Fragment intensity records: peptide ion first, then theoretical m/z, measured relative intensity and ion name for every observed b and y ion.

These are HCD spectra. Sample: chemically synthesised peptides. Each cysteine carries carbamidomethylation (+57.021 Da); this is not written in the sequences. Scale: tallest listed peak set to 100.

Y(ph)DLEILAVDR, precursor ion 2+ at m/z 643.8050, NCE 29
175.119	13	y1
290.146	23	y2
359.064	19	b2
389.214	25	y3
460.251	66	y4
472.148	25	b3
573.336	100	y5
601.191	31	b4
686.420	83	y6
714.275	17	b5
815.462	62	y7
827.359	5	b6
898.396	2	b7
928.546	24	y8
1043.573	5	y9

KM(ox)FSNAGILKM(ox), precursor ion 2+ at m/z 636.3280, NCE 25
166.053	100	y1
276.138	6	b2
294.148	21	y2
407.232	14	y3
423.206	2	b3
433.215	3	b8^2
489.758	2	b9^2
520.316	1	y4
553.805	3	b10^2
577.338	5	y5
624.281	2	b5
648.375	4	y6
695.318	3	b6
752.340	5	b7
762.418	3	y7
849.450	6	y8
865.424	23	b8
978.508	34	b9
996.518	15	y9
1143.554	12	y10

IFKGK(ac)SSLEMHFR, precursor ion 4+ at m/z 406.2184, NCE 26
175.119	5	y1
230.127	8	y3^2
295.647	12	y4^2
322.187	15	y2
360.168	4	y5^2
416.710	2	y6^2
454.571	26	y11^3
459.246	21	y3
503.594	100	y12^3
503.742	8	y8^2
588.795	4	y9^2
590.287	20	y4
617.306	35	y10^2
681.353	9	y11^2
719.329	22	y5
790.446	2	b7
832.413	5	y6
919.445	9	y7
1006.477	14	y8

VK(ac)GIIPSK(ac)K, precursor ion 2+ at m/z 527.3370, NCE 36
147.113	2	y1
270.181	21	b2
317.218	13	y2
327.203	16	b3
404.250	8	y3
440.287	6	b4
477.803	4	y8^2
501.303	100	y4
553.371	1	b5
614.387	17	y5
727.471	3	y6
784.493	27	y7
954.598	2	y8

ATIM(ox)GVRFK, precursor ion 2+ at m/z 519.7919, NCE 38
147.113	9	y1
173.092	24	b2
286.176	3	b3
294.181	5	y2
377.207	16	y6^2
433.749	11	y7^2
450.282	12	y3
484.273	3	y8^2
549.351	7	y4
606.372	100	y5
745.403	1	b7
753.408	64	y6
866.492	13	y7
967.539	2	y8

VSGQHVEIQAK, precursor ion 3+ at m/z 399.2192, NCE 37
147.113	99	y1
187.108	20	b2
218.150	100	y2
346.208	37	y3
372.188	4	b4
412.735	50	y7^2
459.293	46	y4
505.275	6	y9^2
509.247	83	b5
548.791	12	y10^2
588.335	69	y5
608.315	9	b6
687.404	66	y6
737.358	3	b7
824.462	35	y7

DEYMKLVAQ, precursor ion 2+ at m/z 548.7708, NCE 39
147.076	100	y1
218.114	56	y2
245.077	81	b2
317.182	4	y3
408.140	53	b3
430.266	4	y4
539.181	10	b4
558.361	21	y5
667.276	3	b5
689.401	11	y6
780.360	18	b6
852.465	6	y7
879.428	4	b7

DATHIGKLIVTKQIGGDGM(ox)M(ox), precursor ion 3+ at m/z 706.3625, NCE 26
166.053	100	y1
313.089	13	y2
370.110	16	y3
425.178	12	b4
475.277	14	b9^2
524.811	9	b10^2
538.262	15	b5
542.159	10	y5
575.335	6	b11^2
599.180	36	y6
639.382	16	b12^2
703.412	36	b13^2
712.264	7	y7
759.954	72	b14^2
788.464	23	b15^2
790.413	5	y15^2
816.975	7	b16^2
836.462	11	b8
874.489	32	b17^2
902.999	13	b18^2
915.484	7	y17^2
949.547	11	b9
976.517	65	b19^2
1048.615	11	b10
1069.465	11	y10
1168.534	7	y11

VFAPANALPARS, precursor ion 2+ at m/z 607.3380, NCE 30
247.144	65	b2
262.151	1	y2
318.181	17	b3
333.188	1	y3
430.241	51	y4
448.751	100	y9^2
484.270	40	y10^2
543.325	22	y5
614.362	17	y6
671.351	2	b7
728.405	27	y7
799.442	18	y8
896.495	81	y9
967.532	28	y10
1114.600	3	y11

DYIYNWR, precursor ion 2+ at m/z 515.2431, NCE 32
175.119	7	y1
279.098	33	b2
361.198	5	y2
376.198	2	y5^2
392.182	3	b3
475.241	20	y3
638.305	100	y4
751.389	71	y5